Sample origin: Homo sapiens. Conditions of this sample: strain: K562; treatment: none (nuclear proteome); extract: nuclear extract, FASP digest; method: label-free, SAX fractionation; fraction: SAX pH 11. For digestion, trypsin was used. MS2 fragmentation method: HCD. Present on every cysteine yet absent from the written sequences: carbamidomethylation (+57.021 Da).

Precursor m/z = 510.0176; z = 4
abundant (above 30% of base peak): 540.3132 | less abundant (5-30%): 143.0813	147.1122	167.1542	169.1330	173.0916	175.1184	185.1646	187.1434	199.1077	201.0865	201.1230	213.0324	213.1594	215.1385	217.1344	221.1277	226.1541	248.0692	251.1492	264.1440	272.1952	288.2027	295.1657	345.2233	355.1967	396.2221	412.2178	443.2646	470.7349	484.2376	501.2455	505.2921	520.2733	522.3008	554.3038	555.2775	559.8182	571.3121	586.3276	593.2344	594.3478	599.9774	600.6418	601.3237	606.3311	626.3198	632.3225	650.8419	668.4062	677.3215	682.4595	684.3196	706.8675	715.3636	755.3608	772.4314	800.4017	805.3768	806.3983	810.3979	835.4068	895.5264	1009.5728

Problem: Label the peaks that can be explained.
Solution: y1 +K = 147.11, y4 +PQA = 443.26, y5 +P = 540.31, y6 +K = 668.41, y8 +NL = 895.53, y9 +N = 1009.57, y9++ = 505.29, y11++ +AM = 606.33, y15++ = 835.41, y16+++ +K = 599.98, y17+++ +P = 632.32, b2 +AA = 143.08, b6 = 626.32, y2-NH3 = 201.12, PKE internal = 355.20, PKEE internal = 484.24, PKEEA internal = 555.28, PKEEAE internal = 684.32

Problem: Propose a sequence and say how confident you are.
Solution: AAPKEEAEAMNNLKPPQAK (0.99)